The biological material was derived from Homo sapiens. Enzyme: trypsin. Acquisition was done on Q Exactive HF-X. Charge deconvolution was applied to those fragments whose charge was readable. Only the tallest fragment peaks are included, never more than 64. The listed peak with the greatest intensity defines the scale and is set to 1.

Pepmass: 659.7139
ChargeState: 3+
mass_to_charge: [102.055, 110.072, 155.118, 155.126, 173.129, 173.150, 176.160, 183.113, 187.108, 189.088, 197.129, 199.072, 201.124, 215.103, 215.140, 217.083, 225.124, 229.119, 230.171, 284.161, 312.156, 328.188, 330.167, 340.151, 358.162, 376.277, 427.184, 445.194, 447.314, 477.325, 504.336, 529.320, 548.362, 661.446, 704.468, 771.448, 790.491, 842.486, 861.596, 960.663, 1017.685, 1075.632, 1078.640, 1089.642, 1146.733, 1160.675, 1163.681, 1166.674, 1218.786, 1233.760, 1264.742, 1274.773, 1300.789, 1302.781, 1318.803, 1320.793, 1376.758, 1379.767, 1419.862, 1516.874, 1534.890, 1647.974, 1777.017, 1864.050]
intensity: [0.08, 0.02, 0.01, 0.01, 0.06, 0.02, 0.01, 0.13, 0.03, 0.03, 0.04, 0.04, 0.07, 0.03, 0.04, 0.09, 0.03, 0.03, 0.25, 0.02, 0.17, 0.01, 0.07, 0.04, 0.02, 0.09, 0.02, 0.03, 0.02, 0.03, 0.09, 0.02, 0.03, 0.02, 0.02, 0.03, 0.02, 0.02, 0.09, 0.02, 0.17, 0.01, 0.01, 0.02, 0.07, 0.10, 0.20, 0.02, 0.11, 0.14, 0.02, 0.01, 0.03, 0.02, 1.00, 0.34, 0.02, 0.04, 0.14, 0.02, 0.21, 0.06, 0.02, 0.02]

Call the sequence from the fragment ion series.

The neutral mass is 1976.120 Da for the 3+ precursor at m/z 659.7139.

Series: y; read from: C-terminus; start: water plus a proton (19.018):
y1 376.277: +357.259 = K(+229.16)
y2 447.314: +71.037 = A
y3 504.336: +57.022 = G
y4 861.596: +357.260 = K(+229.16)
y5 960.663: +99.067 = V
y6 1017.685: +57.022 = G
y7 1146.733: +129.048 = E
y8 1233.760: +87.027 = S
y9 1320.793: +87.033 = S
y10 1419.862: +99.069 = V
y11 1534.890: +115.028 = D
y12 1647.974: +113.084 = L/I
y13 1777.017: +129.043 = E
y14 1864.050: +87.033 = S
How far from the last y ion to MH+? 113.08 = L/I

b series, read from the N-terminus, beginning at a proton (1.007):
b2 201.124: +200.117 = a gap, perhaps L/I + S, or T + V
b3 330.167: +129.043 = E

Assigned peptide LSEIDVSSEGVK(tmt)GAK(tmt), theoretical mass 1976.120 Da. The ladders do not distinguish L from I.

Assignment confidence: very strong
Matched peaks:
102.055 immonium E
173.129 a2
183.113 b2-H2O
187.108 int. VS
189.088 int. SE-CO
199.072 int. SE-H2O
201.124 b2
215.103 int. DV
217.083 int. SE
229.119 int. ID
230.171 whole tag
312.156 b3-H2O
328.188 int. IDV
330.167 b3
340.151 int. EID-H2O
358.162 int. EID
376.277 y1
445.194 int. SEID
447.314 y2
504.336 y3
861.596 y4
960.663 y5
1017.685 y6
1146.733 y7
1233.760 y8
1302.781 y9-H2O
1320.793 y9
1419.862 y10
1516.874 y11-H2O
1534.890 y11
1647.974 y12
1777.017 y13
1864.050 y14